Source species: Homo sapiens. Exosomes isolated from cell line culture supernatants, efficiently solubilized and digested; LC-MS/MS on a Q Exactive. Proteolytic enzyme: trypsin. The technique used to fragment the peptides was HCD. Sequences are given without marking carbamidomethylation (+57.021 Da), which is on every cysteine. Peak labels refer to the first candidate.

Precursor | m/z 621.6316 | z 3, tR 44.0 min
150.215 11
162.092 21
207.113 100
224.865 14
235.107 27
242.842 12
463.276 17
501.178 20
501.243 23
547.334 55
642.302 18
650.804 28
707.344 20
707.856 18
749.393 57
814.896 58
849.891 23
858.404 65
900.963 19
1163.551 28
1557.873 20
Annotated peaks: 207.113 (a2), 858.404 (y15^2+), 814.896 (y14^2+), 749.393 (y6), 547.334 (y4), 1163.551 (y10), 650.804 (y11^2+), 235.107 (b2), 849.891 (b15-H2O^2+), 707.344 (y12^2+)
Assignment: FSSQIHNN(deam)GQSDFRPK [50%]; else FSSQIHN(deam)NGQSDFRPK [20%]; else FSSQIHNNGQ(deam)SDFRPK [15%]
Localization is not certain.
Protein: Lysyl oxidase homolog 2 (LOXL2, Q9Y4K0)
Protein positions: 599-614
Protein's organism: Homo sapiens
Neutral mass: 1861.873 Da